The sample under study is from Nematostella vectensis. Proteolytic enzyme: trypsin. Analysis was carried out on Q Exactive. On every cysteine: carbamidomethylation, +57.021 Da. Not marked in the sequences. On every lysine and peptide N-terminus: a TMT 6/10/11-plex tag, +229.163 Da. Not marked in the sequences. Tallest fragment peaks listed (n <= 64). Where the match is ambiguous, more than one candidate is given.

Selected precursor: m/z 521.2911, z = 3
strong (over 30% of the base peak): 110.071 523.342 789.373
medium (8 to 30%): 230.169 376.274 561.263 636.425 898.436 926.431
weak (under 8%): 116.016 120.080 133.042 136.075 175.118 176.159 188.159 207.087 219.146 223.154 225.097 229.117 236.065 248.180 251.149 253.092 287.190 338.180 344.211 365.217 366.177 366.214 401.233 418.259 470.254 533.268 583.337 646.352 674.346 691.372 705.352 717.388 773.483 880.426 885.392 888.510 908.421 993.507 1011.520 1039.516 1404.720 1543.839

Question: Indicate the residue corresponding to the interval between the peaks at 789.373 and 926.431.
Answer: Subtraction gives 137.058, which matches the residue mass of histidine (H) (137.059).

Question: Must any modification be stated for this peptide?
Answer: Negative.

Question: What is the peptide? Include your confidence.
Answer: GGGCLDHLFK, 0.99

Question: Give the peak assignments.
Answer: 110.071 = imm H; 120.080 = imm F; 133.042 = imm C(cam); 223.154 = int HL-28; 225.097 = int DH-28; 229.117 = int LD; 230.169 = intact tag; 251.149 = int HL; 253.092 = int DH; 287.190 = b1; 344.211 = b2; 366.177 = int LDH; 376.274 = y1; 401.233 = b3; 523.342 = y2; 533.268 = a4; 561.263 = b4; 636.425 = y3; 646.352 = a5; 674.346 = b5; 773.483 = y4; 789.373 = b6; 888.510 = y5; 898.436 = a7; 908.421 = b7-18; 926.431 = b7; 1011.520 = a8; 1039.516 = b8

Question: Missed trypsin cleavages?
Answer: No.